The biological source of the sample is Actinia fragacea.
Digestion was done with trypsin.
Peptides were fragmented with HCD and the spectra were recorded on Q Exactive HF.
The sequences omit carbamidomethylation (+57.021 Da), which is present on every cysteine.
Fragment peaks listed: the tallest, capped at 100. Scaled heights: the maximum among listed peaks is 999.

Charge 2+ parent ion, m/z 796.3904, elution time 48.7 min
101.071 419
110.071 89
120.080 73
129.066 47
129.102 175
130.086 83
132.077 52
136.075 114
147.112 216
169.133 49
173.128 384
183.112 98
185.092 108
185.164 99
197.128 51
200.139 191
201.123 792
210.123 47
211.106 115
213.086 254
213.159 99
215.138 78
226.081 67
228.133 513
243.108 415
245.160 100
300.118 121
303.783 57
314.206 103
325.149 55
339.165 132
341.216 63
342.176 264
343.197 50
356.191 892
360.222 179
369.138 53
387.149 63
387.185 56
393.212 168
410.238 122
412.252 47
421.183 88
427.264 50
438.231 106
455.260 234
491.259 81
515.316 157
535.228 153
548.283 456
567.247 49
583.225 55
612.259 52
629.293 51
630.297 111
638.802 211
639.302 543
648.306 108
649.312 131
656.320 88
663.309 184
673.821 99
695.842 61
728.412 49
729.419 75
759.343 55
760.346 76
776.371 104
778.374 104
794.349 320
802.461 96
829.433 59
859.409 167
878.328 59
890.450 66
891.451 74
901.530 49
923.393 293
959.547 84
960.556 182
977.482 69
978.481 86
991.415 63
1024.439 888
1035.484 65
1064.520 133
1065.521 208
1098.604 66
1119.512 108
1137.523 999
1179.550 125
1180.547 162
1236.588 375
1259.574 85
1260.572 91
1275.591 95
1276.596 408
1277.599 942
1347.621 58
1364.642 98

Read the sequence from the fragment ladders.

For precursor m/z 796.3904 and charge 2+: neutral mass 1590.766 Da.

The y-ion series, read from the C-terminus, with a start of 19.018 (water plus a proton):
y1 147.112: +128.094 = K
y3 360.222: +213.110 = tentatively G + R, or N + V, order unknown
y4 491.259: +131.037 = M
y5 548.283: +57.024 = G
y6 663.309: +115.026 = D
y7 794.349: +131.040 = M
y8 923.393: +129.044 = E
y9 1024.439: +101.046 = T
y10 1137.523: +113.084 = L/I
y11 1236.588: +99.065 = V
y12 1364.642: +128.054 = Q
Taking the last y ion from MH+ leaves 227.13 = tentatively A + R, or L/I + N, or Q + V, order unknown

b ions, from the N-terminus, starting at a proton (1.007):
b2 228.133: +227.126 = tentatively A + R, or L/I + N, or Q + V, order unknown
b3 356.191: +128.058 = Q
b4 455.260: +99.069 = V

What the steps support is [gap 227.126]QVLTEMDGM[gap 213.110]K; they leave the rest open. Leu and Ile weigh the same, so both are written L.

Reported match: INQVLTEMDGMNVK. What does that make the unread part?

IN accounts for the 227.126 gap (calc. 227.127).
NV accounts for the 213.110 gap (calc. 213.111).
Whole peptide: calculated 1590.775 Da, measured 1590.766.

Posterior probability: 0.99
Peak assignments:
- 101.071: imm. Q
- 129.102: y1-18
- 130.086: y1-17
- 147.112: y1
- 200.139: a2
- 210.123: b2-18
- 211.106: b2-17
- 228.133: b2
- 314.206: internal VLT
- 339.165: b3-17
- 341.216: internal QVL
- 342.176: internal NQV
- 343.197: y3-17
- 356.191: b3
- 360.222: y3
- 427.264: a4
- 438.231: b4-17
- 455.260: b4
- 491.259: y4
- 548.283: y5
- 663.309: y6
- 673.821: y12-18(2+)
- 794.349: y7
- 923.393: y8
- 1024.439: y9
- 1119.512: y10-18
- 1137.523: y10
- 1236.588: y11
- 1347.621: y12-17
- 1364.642: y12